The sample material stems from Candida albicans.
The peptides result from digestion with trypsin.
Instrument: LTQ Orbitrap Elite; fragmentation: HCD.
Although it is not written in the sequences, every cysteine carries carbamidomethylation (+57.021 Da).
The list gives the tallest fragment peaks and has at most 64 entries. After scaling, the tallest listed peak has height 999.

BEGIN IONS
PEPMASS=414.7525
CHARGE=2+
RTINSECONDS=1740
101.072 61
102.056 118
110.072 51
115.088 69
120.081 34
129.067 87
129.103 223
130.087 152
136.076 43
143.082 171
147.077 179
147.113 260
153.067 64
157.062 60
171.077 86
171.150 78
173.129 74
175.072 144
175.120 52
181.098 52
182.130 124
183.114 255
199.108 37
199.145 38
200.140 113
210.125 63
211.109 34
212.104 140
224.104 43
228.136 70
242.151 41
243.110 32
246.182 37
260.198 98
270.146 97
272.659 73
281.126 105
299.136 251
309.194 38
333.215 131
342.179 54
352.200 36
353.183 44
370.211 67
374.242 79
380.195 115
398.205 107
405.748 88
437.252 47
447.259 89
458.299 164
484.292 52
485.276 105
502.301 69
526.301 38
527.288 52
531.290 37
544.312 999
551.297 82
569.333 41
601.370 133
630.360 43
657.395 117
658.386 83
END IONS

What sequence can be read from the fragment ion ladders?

The precursor at m/z 414.7525, charge 2+, has a neutral mass of 827.490 Da.

For the y series, read from the C-terminus and start from water plus a proton (19.018):
y1 147.113: +128.095 = K
y2 260.198: +113.085 = L/I
y3 374.242: +114.044 = N
y4 502.301: +128.059 = Q
y5 601.370: +99.069 = V
Taking the last y ion from MH+ leaves 227.13 = possibly A + R, or L/I + N, or Q + V

These steps get as far as {227.13}VQNLK, leaving the gaps open. L = Leu or Ile.

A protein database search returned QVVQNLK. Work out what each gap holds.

QV weighs 227.127, for the gap of 227.13.
Total: 827.487 Da calculated, 827.490 Da from the precursor.

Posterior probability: 0.99
Explained peaks:
  147.113 y1
  260.198 y2
  374.242 y3
  502.301 y4
  601.370 y5
  228.136 b2
  129.103 y1-18
  130.087 y1-17
  484.292 y4-18
  485.276 y4-17
  210.125 b2-18
  211.109 b2-17
  309.194 b3-18
  437.252 b4-18
  551.297 b5-18
  101.072 a1
  200.140 a2
  405.748 precursor-18(2+)
  342.179 internal-VQN